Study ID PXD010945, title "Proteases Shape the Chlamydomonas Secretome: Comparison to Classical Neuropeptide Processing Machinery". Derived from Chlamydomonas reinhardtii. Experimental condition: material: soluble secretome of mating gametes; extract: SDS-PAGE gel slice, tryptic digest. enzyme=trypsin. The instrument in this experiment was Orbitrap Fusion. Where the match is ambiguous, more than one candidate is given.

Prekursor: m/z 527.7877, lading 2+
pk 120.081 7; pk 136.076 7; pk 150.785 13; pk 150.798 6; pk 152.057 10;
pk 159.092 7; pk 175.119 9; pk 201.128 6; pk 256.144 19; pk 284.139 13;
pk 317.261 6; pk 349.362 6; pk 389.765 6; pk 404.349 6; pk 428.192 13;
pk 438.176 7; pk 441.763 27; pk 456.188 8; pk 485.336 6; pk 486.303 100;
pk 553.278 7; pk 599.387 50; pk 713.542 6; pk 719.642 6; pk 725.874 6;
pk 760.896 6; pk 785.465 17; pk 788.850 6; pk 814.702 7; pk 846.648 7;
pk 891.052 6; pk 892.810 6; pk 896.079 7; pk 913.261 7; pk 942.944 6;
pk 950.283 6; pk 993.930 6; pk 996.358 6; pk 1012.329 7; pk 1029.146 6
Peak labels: 175.119 = y1 +R | 486.303 = y4 +PTL | 599.387 = y5 +L | 785.465 = y6 +W | 441.763 = y7(2+) +P | 456.188 = b4 | 438.176 = b4-18 | 428.192 = a4 | 256.144 = internal PW-28 | 284.139 = internal PW | 159.092 = imm W
Candidate peptides: {"DGPWLPTLR": "99%"}
Bond coverage: 5 of 8 | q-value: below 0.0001 | Protein match: Pre-PUA domain-containing protein (CHLRE_50g761397v5, A0A2K3CMS4) | Protein positions: 78-86 | Protein's organism: Chlamydomonas reinhardtii | Residues the ladder does not order: D1-G2, P6-L8